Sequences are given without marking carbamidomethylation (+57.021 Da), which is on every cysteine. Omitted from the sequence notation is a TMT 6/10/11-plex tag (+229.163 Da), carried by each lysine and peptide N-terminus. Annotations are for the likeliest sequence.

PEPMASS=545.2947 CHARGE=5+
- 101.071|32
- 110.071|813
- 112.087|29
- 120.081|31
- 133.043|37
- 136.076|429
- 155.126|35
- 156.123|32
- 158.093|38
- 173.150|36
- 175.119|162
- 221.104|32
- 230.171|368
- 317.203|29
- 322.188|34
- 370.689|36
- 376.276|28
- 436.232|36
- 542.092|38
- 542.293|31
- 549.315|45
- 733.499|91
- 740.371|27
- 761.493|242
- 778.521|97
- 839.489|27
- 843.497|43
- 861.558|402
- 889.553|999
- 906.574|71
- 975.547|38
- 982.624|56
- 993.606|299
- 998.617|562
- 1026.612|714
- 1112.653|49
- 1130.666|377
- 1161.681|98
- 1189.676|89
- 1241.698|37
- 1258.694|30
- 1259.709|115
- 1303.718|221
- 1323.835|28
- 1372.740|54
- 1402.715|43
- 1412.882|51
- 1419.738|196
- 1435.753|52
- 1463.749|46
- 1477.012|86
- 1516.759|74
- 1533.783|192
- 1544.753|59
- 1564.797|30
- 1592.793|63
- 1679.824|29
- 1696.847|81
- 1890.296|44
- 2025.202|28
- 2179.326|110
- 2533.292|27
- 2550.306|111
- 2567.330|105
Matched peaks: 175.119 = y1 +R; 322.188 = y2 +F; 436.232 = y3 +N; 549.315 = y4 +I; 906.574 = y5 +K; 993.606 = y6 +S; 1130.666 = y7 +H; 1259.709 = y8 +E; 1419.738 = y9 +C; 1533.783 = y10 +N; 1696.847 = y11 +Y; 317.203 = b1 +S; 761.493 = b3 +SK; 889.553 = b4 +Q; 1026.612 = b5 +H; 1189.676 = b6 +Y; 1303.718 = b7 +N; 1463.749 = b8 +C; 1592.793 = b9 +E; 158.093 = y1-NH3; 1112.653 = y7-H2O; 1241.698 = y8-H2O; 1402.715 = y9-NH3; 1516.759 = y10-NH3; 1679.824 = y11-NH3; 733.499 = a3; 861.558 = a4; 998.617 = a5; 1161.681 = a6; 1435.753 = a8; 1564.797 = a9; 101.071 = imm. Q; 110.071 = imm. H; 112.087 = imm. R-NH3; 120.081 = imm. F; 133.043 = imm. C(cam); 136.076 = imm. Y; 230.171 = whole tag
Assignment: SSKQHYNCEHSKINFR - secure, 99%
PTMs: only the fixed ones | Formula: C110[13C]12H191N32[15N]3O33S | Calculated mass: 2721.4378 Da | Explained intensity: 85% | Cleavages seen: 14 of 15 | Protein's organism: Homo sapiens

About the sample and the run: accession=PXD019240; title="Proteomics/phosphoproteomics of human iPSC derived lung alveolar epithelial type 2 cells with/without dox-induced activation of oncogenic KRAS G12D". The sample was sourced from Homo sapiens. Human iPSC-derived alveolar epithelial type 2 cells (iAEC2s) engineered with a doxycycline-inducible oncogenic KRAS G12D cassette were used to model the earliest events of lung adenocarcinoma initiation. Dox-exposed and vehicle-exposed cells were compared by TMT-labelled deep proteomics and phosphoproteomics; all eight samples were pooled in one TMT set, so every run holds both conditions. Conditions of this sample: strain: iPSC line with NKX2-1 GFP and SFTPC tdTomato reporters; material: iPSC-derived alveolar epithelial type 2 cells; genotype: doxycycline-inducible KRAS G12D in AAVS1; extract: whole proteome; tmt mix: doxycycline vs vehicle. The enzyme used for digestion was trypsin. The instrument was Q Exactive HF-X. The peak lists were processed by MaxQuant, which moves fragments of known charge to their 1+ m/z.